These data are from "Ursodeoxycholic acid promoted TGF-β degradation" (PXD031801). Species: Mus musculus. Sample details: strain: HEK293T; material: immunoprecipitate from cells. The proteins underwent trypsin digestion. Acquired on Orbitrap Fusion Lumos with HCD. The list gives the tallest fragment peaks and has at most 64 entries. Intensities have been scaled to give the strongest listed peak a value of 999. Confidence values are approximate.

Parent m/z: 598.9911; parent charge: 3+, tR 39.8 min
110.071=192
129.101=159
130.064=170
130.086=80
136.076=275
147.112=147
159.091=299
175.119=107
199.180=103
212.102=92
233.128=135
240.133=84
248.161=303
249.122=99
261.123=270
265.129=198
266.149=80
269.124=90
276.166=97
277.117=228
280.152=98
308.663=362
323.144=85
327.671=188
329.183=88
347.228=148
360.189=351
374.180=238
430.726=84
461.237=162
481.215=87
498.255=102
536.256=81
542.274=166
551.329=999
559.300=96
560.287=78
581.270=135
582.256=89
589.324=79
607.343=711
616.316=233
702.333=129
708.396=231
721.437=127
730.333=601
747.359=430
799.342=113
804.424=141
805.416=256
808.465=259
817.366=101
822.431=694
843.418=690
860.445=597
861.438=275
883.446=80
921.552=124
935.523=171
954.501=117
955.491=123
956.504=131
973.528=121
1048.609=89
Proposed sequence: (+26)-QGPLHGMLINTPYVTK
P(correct): 0.80
Could also be: -
Assigned peaks: 147.112 [y1 +K] | 248.161 [y2 +T] | 347.228 [y3 +V] | 607.343 [y5 +PY] | 708.396 [y6 +T] | 822.431 [y7 +N] | 935.523 [y8 +I] | 1048.609 [y9 +L] | 212.102 [b2 +(+26)-QG] | 559.300 [b5 +PLH] | 280.152 [b5 2+] | 616.316 [b6 +G] | 308.663 [b6 2+] | 747.359 [b7 +M] | 374.180 [b7 2+] | 860.445 [b8 +L] | 430.726 [b8 2+] | 973.528 [b9 +I] | 129.101 [y1-H2O] | 130.086 [y1-NH3] | 589.324 [y5-H2O] | 804.424 [y7-H2O] | 805.416 [y7-NH3] | 542.274 [b5-NH3] | 730.333 [b7-NH3] | 843.418 [b8-NH3] | 956.504 [b9-NH3] | 233.128 [int(PY-CO)] | 261.123 [int(PY)] | 329.183 [int(INT)] | 360.189 [int(PYV)] | 461.237 [int(TPYV)] | 110.071 [imm H] | 136.076 [imm Y]